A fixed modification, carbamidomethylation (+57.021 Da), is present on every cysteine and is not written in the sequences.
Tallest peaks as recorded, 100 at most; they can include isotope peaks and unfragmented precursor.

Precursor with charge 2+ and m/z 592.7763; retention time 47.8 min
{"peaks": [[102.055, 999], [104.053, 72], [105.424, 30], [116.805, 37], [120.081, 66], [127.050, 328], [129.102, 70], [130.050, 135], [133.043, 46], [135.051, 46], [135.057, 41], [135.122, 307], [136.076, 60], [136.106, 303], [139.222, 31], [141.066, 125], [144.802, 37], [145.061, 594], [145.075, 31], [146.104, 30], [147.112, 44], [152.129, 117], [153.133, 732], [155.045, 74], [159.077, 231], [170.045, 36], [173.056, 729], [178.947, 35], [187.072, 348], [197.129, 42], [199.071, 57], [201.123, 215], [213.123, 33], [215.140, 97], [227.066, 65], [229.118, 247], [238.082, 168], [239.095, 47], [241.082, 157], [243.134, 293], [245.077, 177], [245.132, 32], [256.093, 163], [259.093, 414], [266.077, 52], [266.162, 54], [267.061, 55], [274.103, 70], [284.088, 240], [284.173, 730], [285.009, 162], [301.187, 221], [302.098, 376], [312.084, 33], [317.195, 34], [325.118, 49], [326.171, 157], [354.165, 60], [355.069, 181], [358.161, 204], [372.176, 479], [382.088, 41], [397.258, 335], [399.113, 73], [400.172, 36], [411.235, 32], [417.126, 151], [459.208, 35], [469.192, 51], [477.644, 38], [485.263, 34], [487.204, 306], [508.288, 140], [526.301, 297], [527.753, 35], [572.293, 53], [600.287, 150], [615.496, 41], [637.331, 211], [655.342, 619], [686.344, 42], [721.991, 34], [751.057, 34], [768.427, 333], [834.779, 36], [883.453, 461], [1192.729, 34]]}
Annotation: 102.055 [imm(E)], 153.133 [y1], 284.173 [y2], 173.056 [b2], 655.342 [y5], 145.061 [a2], 372.176 [LEE internal], 883.453 [y7], 259.093 [EE internal], 302.098 [b3], 187.072 [GE internal], 397.258 [y3], 768.427 [y6], 135.122 [y1-H2O], 487.204 [EDLE internal], 136.106 [y1-NH3], 526.301 [y4], 243.134 [LE internal], 229.118 [DL internal], 284.088 [b3-H2O], 159.077 [GE-CO internal], 201.123 [DL-CO internal], 637.331 [y5-H2O], 358.161 [EDL internal], 245.077 [ED internal], 241.082 [EE-H2O internal], 417.126 [b4], 508.288 [y4-H2O], 215.140 [LE-CO internal], 155.045 [b2-H2O], 399.113 [b4-H2O], 104.053 [imm(M)], 274.103 [a3], 227.066 [ED-H2O internal], 354.165 [LEE-H2O internal], 266.162 [y2-H2O], 485.263 [LEEL internal], 245.132 [LM internal]
Ranked matches:
1. DGEDLEELMK[+6.0201], 99%
PTMs: a heavy SILAC label on K10
Calculated mass: 1183.5374 Da
Share of listed intensity explained: 76%
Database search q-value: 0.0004
Protein: Plastin-1 (Pls1, Q3V0K9)
Protein positions: 256-265

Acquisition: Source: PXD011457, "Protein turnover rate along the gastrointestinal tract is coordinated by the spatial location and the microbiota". This one is from Mus musculus. Sample conditions: treatment: germ-free. Proteolysis: trypsin. Fragmentation type: HCD.